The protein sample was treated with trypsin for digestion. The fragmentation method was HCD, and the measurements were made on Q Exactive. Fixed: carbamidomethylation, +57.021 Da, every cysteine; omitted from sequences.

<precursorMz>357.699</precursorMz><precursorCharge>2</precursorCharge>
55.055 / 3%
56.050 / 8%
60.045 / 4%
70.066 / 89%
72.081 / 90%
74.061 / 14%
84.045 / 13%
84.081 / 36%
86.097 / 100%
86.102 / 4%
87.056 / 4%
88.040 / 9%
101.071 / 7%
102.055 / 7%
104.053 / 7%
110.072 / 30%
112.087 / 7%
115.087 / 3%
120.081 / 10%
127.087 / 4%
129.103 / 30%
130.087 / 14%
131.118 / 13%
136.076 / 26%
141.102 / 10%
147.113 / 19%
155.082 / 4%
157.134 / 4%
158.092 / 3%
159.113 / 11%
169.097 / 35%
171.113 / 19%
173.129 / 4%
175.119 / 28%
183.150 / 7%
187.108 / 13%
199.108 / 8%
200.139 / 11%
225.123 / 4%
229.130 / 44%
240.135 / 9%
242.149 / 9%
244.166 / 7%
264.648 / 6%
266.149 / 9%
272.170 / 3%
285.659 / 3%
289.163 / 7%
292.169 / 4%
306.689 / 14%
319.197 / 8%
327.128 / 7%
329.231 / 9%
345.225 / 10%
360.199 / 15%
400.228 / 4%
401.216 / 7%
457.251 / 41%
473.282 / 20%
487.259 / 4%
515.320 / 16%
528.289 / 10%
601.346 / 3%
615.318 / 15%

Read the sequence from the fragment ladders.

The precursor is at m/z 357.699, its charge is 2+, and its neutral mass is 713.383 Da.

y-ion series, C-terminus onward, starting at 19.018 (water plus a proton):
y1 175.119: +156.101 = R
y ion 289.163: +114.044 = perhaps N, or G + G
y ion 360.199: +71.036 = A
y ion 457.251: +97.052 = P
y ion 528.289: +71.038 = A
y ion 615.318: +87.029 = S
From the end of the y ladder to the whole peptide (MH+): 99.07 = V

From these steps alone: VSAPA<gap 114.044>R.

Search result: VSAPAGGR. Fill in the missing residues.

- GG: calculated 114.043, observed 114.044
Total: 713.382 Da calculated, 713.383 Da from the precursor.

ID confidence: confident, 99%
What each peak is: y1 at 175.119, y3 at 289.163, y4 at 360.199, y5 at 457.251, y5^2 at 229.130, y6 at 528.289, y6^2 at 264.648, y7 at 615.318, b2 at 187.108, y1-17 at 158.092, b2-18 at 169.097, b3-18 at 240.135, a2 at 159.113, Imm-S at 60.045, Imm-P at 70.066, Imm-V at 72.081, Imm-R-17 at 112.087